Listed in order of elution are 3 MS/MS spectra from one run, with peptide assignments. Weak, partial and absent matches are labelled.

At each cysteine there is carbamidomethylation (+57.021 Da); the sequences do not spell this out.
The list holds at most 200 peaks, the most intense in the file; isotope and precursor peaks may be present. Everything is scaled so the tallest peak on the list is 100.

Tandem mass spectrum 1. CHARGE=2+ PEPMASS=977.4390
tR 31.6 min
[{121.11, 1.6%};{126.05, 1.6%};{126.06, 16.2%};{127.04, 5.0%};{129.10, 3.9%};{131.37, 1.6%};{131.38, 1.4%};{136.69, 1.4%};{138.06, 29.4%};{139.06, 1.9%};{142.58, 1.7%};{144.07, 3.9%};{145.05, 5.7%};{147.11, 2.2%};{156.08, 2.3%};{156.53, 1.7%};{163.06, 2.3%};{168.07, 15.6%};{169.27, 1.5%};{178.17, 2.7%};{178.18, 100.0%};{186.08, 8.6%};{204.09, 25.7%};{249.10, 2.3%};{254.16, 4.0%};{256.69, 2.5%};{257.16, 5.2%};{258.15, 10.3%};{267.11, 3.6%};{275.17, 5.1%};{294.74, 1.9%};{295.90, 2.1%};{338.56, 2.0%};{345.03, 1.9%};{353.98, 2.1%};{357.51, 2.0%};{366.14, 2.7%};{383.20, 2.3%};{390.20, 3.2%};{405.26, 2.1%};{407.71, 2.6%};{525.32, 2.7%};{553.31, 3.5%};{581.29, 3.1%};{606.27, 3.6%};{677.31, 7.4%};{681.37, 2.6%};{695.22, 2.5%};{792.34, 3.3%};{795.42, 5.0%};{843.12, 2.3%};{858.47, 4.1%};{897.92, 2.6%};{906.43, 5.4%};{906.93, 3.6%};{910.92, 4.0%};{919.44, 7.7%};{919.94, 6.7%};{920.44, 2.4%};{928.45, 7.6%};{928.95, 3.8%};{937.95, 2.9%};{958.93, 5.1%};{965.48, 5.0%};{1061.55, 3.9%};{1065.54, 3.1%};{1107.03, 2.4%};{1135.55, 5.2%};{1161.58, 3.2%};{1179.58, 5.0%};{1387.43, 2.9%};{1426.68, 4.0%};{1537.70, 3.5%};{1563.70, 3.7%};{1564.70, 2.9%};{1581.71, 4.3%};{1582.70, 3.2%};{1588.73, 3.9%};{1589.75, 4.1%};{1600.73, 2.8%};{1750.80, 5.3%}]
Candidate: RPEAVQNTS(ph)VDASEDQK - 65%; RPEAVQNT(ph)SVDASEDQK - 35%
Ion assignments for the leading candidate:
y1-H2O 129.10
y1 147.11
b2 254.16
y2-H2O 257.16
y2-NH3 258.15
y2 275.17
b3 383.20
y3 390.20
b5 553.31
y5 606.27
y6 677.31
b6 681.37
y7 792.34
b7 795.42
precursor-H3PO4^2+ 928.45
precursor-H3PO4^2+ iso1 928.95
b9-H3PO4 965.48
b11-H3PO4 1179.58
b15-H3PO4 1581.71
b15-H3PO4 iso1 1582.70

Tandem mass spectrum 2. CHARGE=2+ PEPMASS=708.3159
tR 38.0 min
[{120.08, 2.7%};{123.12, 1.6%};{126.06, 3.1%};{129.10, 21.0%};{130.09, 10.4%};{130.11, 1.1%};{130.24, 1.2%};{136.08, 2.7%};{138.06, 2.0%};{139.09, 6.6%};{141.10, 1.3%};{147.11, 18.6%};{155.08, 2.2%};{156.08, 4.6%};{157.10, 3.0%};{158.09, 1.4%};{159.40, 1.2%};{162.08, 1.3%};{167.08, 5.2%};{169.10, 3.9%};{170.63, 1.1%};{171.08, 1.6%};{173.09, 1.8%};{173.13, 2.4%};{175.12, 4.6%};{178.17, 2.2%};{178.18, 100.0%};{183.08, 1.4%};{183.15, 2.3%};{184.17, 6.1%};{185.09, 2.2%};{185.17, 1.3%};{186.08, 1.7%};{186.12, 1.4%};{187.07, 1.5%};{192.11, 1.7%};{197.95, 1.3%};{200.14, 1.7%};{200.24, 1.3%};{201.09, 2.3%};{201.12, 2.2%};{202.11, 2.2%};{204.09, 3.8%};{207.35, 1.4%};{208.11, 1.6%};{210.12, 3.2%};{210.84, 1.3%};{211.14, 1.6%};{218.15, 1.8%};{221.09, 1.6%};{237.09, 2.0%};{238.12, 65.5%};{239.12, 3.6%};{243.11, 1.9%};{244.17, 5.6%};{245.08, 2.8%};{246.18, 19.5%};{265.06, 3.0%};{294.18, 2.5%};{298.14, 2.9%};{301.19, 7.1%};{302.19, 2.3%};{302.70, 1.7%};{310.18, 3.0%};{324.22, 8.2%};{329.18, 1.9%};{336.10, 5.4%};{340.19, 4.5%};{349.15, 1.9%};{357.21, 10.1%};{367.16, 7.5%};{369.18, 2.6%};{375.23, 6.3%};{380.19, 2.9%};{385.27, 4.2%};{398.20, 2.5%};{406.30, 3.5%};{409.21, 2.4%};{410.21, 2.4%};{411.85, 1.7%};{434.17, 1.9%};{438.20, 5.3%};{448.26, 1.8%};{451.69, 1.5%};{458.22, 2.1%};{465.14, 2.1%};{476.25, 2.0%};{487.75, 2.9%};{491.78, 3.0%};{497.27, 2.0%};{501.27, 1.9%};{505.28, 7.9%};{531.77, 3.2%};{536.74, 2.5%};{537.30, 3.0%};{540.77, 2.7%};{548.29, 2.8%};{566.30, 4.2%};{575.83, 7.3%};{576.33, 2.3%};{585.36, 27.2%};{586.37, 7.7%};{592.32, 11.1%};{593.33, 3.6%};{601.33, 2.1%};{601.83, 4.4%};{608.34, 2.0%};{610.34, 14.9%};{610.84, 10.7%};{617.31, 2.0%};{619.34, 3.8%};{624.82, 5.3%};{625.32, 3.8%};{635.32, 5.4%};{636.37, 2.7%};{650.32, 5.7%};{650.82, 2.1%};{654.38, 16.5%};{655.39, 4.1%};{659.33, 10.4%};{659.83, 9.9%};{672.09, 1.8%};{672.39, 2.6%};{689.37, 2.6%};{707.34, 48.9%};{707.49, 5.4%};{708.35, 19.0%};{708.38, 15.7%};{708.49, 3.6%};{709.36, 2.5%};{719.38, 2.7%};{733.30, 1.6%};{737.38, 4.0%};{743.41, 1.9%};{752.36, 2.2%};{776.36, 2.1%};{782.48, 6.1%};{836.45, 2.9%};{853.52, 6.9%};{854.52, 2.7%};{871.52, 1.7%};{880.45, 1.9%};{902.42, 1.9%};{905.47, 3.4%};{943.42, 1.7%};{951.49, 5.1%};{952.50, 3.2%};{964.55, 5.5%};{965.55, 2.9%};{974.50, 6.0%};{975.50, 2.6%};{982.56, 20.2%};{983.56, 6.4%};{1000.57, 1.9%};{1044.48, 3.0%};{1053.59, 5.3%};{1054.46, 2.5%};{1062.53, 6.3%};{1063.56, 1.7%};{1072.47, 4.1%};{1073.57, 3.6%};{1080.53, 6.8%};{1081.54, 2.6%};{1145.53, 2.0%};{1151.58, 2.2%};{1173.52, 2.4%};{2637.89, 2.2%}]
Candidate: S(ph)PAEAKS(ph)PIEVK - 99%
Ion assignments:
y1-H2O 129.10
y1-NH3 130.09
y1-H2O iso1 130.11
internal PA-CO 141.10
y1 147.11
b2-H3PO4 167.08
internal PA 169.10
internal AE-CO 173.09
internal AE-H2O 183.08
internal PI-CO 183.15
internal AK 200.14
internal AE 201.09
internal PI 211.14
b3-H3PO4 238.12
b3-H3PO4 iso1 239.12
y2 246.18
b2 265.06
internal PAE 298.14
internal EAK 329.18
b3 336.10
internal PIE 340.19
y3-H2O 357.21
b4-H3PO4 367.16
internal PAEA 369.18
y3 375.23
b5-H3PO4 438.20
b4 465.14
y8^2+ 476.25
y9-H3PO4^2+ 491.78
internal PAEAK 497.27
y9-H2O^2+ 531.77
b10-H3PO4^2+ 536.74
y9^2+ 540.77
b6-H3PO4 566.30
y11-H3PO4^2+ 575.83
y11-H3PO4^2+ iso1 576.33
y5 585.36
y5 iso1 586.37
y11^2+ 624.82
y11^2+ iso1 625.32
y6-H3PO4 654.38
y6-H3PO4 iso1 655.39
precursor-H3PO4^2+ 659.33
precursor-H3PO4^2+ iso1 659.83
b7-H3PO4 733.30
y6 752.36
y7-H3PO4 782.48
y8-H3PO4 853.52
y8-H3PO4 iso1 854.52
y7 880.45
y8 951.49
y8 iso1 952.50
y9-H3PO4 982.56
y9-H3PO4 iso1 983.56
y10-H3PO4 1053.59
y9-H2O 1062.53
b10-H3PO4 1072.47
y9 1080.53
y9 iso1 1081.54
y10 1151.58

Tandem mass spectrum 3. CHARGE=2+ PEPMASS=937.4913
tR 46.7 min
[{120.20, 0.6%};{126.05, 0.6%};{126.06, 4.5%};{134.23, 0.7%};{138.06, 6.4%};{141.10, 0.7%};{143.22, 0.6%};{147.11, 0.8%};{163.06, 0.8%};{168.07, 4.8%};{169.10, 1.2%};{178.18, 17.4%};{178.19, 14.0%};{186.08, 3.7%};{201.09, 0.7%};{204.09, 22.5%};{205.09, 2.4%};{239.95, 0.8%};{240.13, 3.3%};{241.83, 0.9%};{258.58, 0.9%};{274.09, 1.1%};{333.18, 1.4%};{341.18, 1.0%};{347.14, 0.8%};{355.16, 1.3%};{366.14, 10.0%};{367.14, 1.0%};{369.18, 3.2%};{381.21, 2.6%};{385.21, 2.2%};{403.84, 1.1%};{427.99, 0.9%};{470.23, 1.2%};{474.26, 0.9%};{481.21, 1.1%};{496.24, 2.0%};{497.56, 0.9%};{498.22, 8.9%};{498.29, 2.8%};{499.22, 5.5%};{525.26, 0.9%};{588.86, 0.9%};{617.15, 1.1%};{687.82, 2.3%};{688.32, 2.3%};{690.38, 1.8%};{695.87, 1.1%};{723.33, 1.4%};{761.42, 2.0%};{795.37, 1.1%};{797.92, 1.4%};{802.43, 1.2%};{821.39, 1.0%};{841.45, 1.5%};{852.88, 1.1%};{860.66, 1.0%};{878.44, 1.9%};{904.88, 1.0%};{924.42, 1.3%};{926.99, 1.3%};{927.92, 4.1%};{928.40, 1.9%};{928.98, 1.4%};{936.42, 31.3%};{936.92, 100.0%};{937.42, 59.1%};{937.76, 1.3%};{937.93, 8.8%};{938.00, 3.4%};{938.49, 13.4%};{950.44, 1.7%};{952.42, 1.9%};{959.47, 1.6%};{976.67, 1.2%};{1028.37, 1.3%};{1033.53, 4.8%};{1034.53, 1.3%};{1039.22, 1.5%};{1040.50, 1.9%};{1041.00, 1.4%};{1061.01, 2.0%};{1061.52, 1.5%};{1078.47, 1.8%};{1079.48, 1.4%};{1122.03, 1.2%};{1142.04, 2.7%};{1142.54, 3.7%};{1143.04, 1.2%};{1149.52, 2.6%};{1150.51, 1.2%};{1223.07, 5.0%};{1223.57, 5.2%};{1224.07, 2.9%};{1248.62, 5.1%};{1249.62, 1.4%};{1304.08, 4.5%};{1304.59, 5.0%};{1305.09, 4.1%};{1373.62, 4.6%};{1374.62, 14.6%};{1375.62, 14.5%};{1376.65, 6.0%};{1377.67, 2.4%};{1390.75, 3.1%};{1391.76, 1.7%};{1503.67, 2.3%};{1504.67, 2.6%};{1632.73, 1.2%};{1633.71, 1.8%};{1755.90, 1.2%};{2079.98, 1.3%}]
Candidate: AAELLQSQGSQAGGSQTLK - 70%
Ion assignments:
y1 147.11
b4 385.21
b5 498.29
y7 690.38
y8 761.42
precursor-NH3^2+ 928.98
y11 1033.53
y11 iso1 1034.53
y13 1248.62
y13 iso1 1249.62

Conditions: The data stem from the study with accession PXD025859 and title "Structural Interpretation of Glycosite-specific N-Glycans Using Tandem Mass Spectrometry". Recorded for this sample: organism: Mus musculus; material: brain; treatment: fucosidase. Proteolysis: trypsin. Mass spectrometer: Orbitrap Fusion Lumos. Fragmentation method: HCD.